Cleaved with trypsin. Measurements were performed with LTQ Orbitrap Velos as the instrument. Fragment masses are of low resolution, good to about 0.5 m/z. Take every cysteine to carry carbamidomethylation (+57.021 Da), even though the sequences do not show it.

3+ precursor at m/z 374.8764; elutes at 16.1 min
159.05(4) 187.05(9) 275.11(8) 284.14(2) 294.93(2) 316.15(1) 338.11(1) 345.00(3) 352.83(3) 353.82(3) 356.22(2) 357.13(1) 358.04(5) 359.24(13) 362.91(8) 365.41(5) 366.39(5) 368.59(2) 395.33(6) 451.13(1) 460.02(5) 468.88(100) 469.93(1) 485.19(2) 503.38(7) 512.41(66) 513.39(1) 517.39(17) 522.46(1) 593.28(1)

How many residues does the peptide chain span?
A total of 10 residues.

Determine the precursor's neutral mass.
In daltons, 1121.607, from (m/z − 1.00728) × 3.

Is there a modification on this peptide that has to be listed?
No, nothing to report.

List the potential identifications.
  VSFTVEQGKK 99%

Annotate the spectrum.
275.11 [y2], 395.33 [y7^2], 468.88 [y8^2], 512.41 [y9^2], 187.05 [b2], 159.05 [a2]

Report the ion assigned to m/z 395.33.
m/z 395.33 is y7^2: the last 7 residues (TVEQGKK), charge 2+.

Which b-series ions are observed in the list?
b2.